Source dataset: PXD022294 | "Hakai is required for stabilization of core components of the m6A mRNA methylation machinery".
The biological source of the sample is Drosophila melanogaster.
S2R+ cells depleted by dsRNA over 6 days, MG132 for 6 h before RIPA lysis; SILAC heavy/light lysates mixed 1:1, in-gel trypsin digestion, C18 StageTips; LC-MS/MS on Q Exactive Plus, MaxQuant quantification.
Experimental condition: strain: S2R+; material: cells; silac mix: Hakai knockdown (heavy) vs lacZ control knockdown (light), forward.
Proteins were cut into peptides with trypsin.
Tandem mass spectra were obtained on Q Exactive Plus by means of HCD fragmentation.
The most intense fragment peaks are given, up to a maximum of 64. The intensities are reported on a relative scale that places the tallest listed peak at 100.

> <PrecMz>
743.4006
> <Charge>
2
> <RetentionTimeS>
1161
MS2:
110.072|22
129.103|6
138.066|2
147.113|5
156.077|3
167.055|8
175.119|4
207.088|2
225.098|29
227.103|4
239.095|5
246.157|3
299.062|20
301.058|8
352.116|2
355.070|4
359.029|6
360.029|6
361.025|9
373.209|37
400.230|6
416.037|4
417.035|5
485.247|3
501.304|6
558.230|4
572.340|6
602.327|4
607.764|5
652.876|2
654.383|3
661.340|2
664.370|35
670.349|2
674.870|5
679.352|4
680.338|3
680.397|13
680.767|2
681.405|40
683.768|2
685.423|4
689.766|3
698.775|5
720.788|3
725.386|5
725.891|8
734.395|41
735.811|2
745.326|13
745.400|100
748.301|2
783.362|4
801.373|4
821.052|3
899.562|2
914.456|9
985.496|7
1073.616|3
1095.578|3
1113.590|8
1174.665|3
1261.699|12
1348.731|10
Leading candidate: HSSTSSTIIAKPEK
Assignment confidence: 99%
Chemical formula: C63H108N18O23 | Calculated monoisotopic mass: 1484.7835 Da | Error: +2.1 ppm | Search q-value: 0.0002 | Source protein: 5' nucleotidase B, isoform E (Nt5b, Q9VWV4) | Residues whose order the peaks leave open: T7-I8, P12-E13
Fragment assignments:
prec-H2O++: 734.395
y3: 373.209
b2: 225.098
imm(H): 110.072
y12: 1261.699
y13: 1348.731
b9: 914.456
b11: 1113.590
b10: 985.496
y1-H2O: 129.103
y5: 572.340
y4: 501.304
y1: 147.113
y13++: 674.870
b8: 801.373
y6: 685.423
b8-H2O: 783.362
y10: 1073.616
y11: 1174.665
b11-H2O: 1095.578
b2-H2O: 207.088
y8: 899.562
b13++: 670.349
b13-H2O++: 661.340